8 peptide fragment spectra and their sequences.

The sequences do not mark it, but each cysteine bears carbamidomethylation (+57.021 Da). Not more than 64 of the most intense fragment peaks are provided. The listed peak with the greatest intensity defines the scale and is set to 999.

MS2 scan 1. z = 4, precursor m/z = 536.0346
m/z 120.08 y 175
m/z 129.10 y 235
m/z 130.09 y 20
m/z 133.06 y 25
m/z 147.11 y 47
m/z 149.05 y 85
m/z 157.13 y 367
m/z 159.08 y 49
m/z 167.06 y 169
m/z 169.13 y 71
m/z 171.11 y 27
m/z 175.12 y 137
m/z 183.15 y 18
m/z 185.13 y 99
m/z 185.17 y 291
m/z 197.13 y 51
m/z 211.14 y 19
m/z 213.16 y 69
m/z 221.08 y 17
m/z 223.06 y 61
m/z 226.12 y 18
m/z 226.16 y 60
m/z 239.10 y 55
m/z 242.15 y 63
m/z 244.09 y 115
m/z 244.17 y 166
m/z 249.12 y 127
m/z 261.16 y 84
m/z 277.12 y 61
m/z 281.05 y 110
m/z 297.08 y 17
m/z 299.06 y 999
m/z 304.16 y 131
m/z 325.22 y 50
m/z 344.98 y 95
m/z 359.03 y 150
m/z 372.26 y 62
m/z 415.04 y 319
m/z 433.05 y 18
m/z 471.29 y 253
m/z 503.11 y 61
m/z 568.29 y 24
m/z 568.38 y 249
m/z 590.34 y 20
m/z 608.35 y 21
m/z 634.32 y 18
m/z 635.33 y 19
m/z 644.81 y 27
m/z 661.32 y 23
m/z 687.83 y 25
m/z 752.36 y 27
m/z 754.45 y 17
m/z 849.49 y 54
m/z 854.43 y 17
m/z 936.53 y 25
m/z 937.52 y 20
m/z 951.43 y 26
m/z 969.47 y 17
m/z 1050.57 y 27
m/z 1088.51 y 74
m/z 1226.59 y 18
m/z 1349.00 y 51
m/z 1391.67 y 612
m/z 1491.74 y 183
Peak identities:
568.38,y5
129.10,y1-H2O
120.08,imm. F
244.17,y2
249.12,a2
372.26,y3
277.12,b2
226.16,y2-H2O
147.11,y1
644.81,b11++
130.09,y1-NH3
754.45,y7
Best hit: FEEKDRPLDTGVDAPVKPK
Match confidence: 0.90
Not ruled out: nothing close

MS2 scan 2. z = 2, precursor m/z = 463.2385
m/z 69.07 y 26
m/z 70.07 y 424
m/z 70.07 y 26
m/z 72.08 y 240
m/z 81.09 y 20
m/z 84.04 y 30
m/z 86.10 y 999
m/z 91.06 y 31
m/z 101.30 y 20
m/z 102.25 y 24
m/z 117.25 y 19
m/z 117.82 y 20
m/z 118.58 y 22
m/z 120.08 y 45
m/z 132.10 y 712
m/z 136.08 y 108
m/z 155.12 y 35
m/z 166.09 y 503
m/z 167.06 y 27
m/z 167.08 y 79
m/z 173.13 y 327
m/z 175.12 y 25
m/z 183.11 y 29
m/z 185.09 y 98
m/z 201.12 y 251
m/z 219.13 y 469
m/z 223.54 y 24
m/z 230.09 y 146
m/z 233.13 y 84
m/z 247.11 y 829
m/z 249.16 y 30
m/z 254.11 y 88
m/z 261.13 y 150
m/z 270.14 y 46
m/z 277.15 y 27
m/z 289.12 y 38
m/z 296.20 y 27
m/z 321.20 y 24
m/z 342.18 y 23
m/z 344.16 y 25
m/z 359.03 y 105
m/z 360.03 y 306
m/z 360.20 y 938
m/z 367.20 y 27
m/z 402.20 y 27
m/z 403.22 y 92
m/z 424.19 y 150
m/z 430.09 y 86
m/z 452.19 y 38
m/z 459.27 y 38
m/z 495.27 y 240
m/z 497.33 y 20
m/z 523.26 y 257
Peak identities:
86.10,imm. L/I
360.20,b3
247.11,b2
132.10,y1
219.13,y2
70.07,imm. P
523.26,b4
201.12,y2-H2O
495.27,a4
72.08,imm. V
261.13,internal M[+15.9949]L
424.19,internal M[+15.9949]LY
136.08,imm. Y
185.09,internal PS
403.22,y4
233.13,internal M[+15.9949]L-CO
167.08,internal PS-H2O
249.16,internal LY-CO
183.11,b2-CH4SO
296.20,b3-CH4SO
277.15,internal LY
342.18,b3-H2O
Best hit: VM[+15.9949]LYPSSI
Match confidence: 0.99
Not ruled out: nothing close

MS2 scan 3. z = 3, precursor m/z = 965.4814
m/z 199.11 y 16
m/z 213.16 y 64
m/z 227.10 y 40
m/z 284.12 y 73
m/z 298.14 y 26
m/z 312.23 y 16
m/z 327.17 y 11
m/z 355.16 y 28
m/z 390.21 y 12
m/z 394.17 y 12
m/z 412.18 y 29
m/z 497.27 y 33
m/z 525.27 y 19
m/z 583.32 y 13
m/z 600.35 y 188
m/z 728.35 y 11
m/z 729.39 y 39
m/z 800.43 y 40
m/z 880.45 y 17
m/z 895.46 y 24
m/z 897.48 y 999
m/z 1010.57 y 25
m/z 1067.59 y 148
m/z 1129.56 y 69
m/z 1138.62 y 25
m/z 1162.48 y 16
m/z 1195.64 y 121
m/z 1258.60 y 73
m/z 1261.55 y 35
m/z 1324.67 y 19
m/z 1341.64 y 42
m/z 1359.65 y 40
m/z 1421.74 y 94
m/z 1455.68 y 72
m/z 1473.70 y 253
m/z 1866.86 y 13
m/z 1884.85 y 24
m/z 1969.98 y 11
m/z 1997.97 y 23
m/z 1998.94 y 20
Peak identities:
897.48,y8
1473.70,b14
600.35,y5
1067.59,y10
1195.64,y12
1421.74,y14
1258.60,b12
284.12,internal PEG
1455.68,b14-H2O
1129.56,b11
213.16,b2
1341.64,y26++
800.43,y7
227.10,internal PE
1359.65,b13
729.39,y6
497.27,y9-NH3++
412.18,internal PEGAG
355.16,internal PEGA
298.14,internal PAE
1010.57,y9
1138.62,y11
895.46,b9
1997.97,b20
525.27,internal PEGAGL
880.45,y8-NH3
199.11,internal PE-CO
312.23,b3
583.32,y5-NH3
1866.86,b19-H2O
390.21,y3
728.35,b14-H2O++
Best hit: VIVSSASNHAYETNPEGAGLPAEPINTR
Match confidence: 0.99
Not ruled out: nothing close

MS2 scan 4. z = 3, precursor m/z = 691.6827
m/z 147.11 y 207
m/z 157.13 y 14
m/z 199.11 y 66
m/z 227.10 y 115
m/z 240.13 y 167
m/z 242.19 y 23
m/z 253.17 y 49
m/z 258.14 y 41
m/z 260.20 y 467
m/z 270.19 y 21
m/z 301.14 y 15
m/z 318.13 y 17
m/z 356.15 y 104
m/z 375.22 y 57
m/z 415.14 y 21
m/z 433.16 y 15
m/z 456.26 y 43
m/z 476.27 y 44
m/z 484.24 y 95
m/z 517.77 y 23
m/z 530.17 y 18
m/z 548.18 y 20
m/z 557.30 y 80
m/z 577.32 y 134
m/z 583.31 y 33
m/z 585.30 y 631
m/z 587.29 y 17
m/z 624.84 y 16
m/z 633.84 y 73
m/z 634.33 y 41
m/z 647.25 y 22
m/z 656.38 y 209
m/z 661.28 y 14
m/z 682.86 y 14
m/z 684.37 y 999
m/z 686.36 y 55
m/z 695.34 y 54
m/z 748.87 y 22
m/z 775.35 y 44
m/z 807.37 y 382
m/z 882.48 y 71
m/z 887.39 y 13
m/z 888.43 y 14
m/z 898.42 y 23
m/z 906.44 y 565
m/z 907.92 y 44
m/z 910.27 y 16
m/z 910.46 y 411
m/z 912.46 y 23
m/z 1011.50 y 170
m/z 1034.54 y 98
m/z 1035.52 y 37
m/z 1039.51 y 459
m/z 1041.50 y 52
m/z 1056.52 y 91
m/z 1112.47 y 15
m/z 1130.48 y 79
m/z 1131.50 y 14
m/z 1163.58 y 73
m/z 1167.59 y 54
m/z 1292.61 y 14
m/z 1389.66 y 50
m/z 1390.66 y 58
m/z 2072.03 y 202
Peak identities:
684.37,b6
585.30,b5
906.44,y8
260.20,y2
1039.51,b9
910.46,b8
807.37,y7
656.38,a6
147.11,y1
240.13,internal EK-H2O
577.32,y5
227.10,internal PE
356.15,internal PEE
1034.54,y9
484.24,internal PEEK
557.30,a5
633.84,b11++
1163.58,y10
199.11,internal PE-CO
375.22,y3
1167.59,b10
695.34,y12++
253.17,b2-NH3
476.27,y4
456.26,b4
258.14,internal EK
583.31,internal PEEKV
242.19,y2-H2O
517.77,y9++
898.42,b16-H2O++
748.87,b13++
270.19,b2
318.13,internal DTT
624.84,b11-H2O++
433.16,internal DDTT
888.43,y8-H2O
Best hit: LRGEEVPEEKVDDTTDLK
Match confidence: 0.99
Not ruled out: nothing close

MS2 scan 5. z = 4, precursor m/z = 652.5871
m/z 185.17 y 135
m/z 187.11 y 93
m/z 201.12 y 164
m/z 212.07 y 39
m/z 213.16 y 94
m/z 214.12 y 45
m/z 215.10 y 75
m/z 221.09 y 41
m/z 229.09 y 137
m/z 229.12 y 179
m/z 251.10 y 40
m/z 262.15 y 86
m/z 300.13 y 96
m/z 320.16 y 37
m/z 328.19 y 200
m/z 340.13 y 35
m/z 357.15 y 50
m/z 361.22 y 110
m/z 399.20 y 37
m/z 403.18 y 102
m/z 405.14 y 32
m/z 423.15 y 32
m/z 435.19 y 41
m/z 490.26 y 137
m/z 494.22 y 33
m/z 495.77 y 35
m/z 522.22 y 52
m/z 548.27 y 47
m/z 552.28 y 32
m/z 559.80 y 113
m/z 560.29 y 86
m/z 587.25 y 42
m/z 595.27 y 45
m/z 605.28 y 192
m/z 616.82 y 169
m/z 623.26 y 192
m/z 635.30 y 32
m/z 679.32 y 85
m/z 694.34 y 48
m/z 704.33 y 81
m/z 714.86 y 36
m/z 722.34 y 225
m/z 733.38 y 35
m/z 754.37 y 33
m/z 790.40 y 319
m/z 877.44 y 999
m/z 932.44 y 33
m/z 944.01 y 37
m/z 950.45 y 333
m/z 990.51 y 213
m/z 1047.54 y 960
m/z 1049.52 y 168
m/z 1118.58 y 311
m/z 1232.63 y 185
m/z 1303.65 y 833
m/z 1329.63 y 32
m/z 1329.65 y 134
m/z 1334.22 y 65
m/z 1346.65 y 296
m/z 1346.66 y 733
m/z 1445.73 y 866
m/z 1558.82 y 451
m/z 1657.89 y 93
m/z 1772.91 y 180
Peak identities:
877.44,y8
1047.54,y10
1445.73,y14
1346.66,y13
1558.82,y15
950.45,b9
790.40,y7
1118.58,y11
722.34,b7
990.51,y9
605.28,y5
623.26,b6
1232.63,y12
1772.91,y17
229.12,internal LD
616.82,y12++
1049.52,b10
201.12,b2
229.09,internal NN
490.26,y4
185.17,internal VL-CO
559.80,y11++
361.22,y3
403.18,b4
300.13,internal NNA
213.16,internal VL
187.11,internal VS
1657.89,y16
262.15,y2
704.33,b7-H2O
215.10,internal DV
357.15,internal NNAG
694.34,a7
214.12,internal VN
595.27,a6
221.09,internal YG
435.19,internal DYGV
399.20,internal VNNA
320.16,internal YGV
714.86,y14-NH3++
495.77,y9++
733.38,y6
932.44,b9-H2O
423.15,internal SDYG
1329.63,y13-NH3
Best hit: VTSDYGVLDVLVNNAGISGKDEVSR
Match confidence: 0.99
Not ruled out: nothing close

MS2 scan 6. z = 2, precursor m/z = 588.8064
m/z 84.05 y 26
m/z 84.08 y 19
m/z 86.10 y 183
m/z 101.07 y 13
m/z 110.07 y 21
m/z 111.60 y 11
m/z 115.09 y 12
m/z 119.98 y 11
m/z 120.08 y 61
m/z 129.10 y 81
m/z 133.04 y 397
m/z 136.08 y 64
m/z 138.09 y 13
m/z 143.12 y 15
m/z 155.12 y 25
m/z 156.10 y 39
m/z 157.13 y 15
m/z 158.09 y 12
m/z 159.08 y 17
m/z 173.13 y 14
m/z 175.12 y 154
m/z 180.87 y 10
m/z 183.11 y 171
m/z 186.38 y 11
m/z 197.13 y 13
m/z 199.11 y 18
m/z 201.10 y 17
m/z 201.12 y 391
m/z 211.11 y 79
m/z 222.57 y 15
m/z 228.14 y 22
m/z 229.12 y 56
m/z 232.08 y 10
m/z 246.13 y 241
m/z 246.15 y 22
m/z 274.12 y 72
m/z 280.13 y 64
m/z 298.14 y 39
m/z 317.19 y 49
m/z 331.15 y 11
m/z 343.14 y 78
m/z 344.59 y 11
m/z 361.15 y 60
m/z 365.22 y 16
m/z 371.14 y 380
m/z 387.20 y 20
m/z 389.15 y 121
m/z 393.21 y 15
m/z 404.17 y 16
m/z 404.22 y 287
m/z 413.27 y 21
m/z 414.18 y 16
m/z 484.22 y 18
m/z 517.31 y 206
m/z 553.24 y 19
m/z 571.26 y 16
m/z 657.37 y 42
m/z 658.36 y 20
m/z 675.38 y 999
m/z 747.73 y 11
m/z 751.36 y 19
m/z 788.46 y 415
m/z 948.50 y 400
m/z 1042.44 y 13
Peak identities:
675.38,y7
788.46,y8
948.50,y9
133.04,imm. C(cam)
201.12,a2
371.14,b3-H2O
404.22,y4
246.13,internal CL-CO
517.31,y5
86.10,imm. L/I
175.12,y1
389.15,b3
211.11,b2-H2O
274.12,internal CL
361.15,a3
229.12,b2
317.19,y3
657.37,y7-H2O
84.05,imm. E-H2O
246.15,y2
387.20,y4-NH3
658.36,y7-NH3
484.22,b4-H2O
159.08,internal SA
571.26,b5-H2O
158.09,y1-NH3
Best hit: EVCLSAISAAR
Match confidence: 0.99
Not ruled out: nothing close

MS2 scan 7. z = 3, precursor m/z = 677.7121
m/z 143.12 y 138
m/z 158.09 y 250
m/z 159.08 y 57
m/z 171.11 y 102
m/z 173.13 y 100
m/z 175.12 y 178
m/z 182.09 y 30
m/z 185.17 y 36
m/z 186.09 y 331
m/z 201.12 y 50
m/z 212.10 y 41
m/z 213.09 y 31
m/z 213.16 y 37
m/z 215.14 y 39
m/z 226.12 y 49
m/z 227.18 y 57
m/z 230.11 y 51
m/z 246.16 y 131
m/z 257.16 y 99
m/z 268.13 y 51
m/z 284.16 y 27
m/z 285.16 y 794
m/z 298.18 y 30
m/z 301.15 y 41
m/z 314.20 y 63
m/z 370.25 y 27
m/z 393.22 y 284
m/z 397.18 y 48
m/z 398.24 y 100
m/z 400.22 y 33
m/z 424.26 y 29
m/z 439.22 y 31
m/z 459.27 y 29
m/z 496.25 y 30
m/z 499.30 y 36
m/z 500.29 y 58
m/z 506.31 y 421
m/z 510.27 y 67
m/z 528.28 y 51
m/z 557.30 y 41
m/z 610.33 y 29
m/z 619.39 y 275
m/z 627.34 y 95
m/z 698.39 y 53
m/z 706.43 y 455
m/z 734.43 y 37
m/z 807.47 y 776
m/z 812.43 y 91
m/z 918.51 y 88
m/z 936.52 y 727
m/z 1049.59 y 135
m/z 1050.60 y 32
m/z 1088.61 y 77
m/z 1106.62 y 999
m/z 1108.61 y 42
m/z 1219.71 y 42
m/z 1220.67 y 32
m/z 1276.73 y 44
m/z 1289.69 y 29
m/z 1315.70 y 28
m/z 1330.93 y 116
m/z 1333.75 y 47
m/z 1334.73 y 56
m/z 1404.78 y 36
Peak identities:
1106.62,y10
285.16,b3
807.47,y7
936.52,y8
706.43,y6
506.31,y4
186.09,b2
393.22,y3
619.39,y5
158.09,a2
175.12,y1
143.12,internal AV-CO
246.16,y2
171.11,internal AV
173.13,internal SI-CO
398.24,b4
257.16,a3
627.34,b7
812.43,b10
918.51,y8-H2O
1088.61,y10-H2O
227.18,internal IL
159.08,internal TG
698.39,b8
268.13,b3-NH3
230.11,internal TGA
201.12,internal SI
1333.75,y13
1276.73,y12
1219.71,y11
301.15,internal TGAA
212.10,internal TGA-H2O
215.14,internal IT
213.16,internal VI
1404.78,y14
185.17,internal VI-CO
610.33,b7-NH3
370.25,a4
Best hit: NAVITGAAGGIGLETSILFAR
Match confidence: 0.99
Not ruled out: nothing close

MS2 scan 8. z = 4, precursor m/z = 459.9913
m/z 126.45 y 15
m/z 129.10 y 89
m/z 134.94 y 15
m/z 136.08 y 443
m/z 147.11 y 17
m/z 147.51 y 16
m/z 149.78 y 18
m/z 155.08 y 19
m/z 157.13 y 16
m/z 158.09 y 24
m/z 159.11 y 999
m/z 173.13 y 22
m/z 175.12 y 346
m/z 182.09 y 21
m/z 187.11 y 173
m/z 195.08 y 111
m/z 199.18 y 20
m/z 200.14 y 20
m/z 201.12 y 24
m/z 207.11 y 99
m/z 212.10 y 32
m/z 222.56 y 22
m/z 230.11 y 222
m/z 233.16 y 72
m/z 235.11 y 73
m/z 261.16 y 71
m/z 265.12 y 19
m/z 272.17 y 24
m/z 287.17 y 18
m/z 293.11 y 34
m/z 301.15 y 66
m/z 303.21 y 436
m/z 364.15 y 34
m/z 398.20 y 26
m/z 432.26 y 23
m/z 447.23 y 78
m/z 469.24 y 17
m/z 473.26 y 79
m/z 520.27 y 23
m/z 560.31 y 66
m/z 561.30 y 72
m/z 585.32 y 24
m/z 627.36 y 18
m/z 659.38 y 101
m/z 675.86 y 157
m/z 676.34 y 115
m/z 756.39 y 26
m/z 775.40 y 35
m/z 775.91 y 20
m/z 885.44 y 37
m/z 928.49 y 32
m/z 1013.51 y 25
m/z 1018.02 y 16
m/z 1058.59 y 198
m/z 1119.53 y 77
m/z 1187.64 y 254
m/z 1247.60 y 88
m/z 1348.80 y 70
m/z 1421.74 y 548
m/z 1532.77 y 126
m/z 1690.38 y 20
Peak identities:
159.11,a2
1421.74,y11
136.08,imm. Y
303.21,y2
175.12,y1
1187.64,y9
230.11,internal TQ
1058.59,y8
187.11,b2
675.86,y10++
1532.77,y12-NH3
207.11,internal AY-CO
473.26,y7++
235.11,internal AY
561.30,y4
301.15,internal TQA
775.40,y12++
364.15,internal AYE
293.11,internal YE
928.49,y7-NH3
212.10,internal TQ-H2O
398.20,b4-H2O
201.12,internal VT
585.32,y9-H2O++
158.09,y1-NH3
432.26,y3
173.13,internal VT-CO
265.12,internal YE-CO
469.24,b5-H2O
Best hit: SVTQAYEILRDEEKR
Match confidence: 0.99
Not ruled out: nothing close

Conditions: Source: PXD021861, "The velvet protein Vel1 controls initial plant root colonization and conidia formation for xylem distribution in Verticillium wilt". Organism: Verticillium dahliae JR2. Proteins were digested with trypsin. The instrument used was Q Exactive HF. Note that fragments of known charge are reported as if singly charged.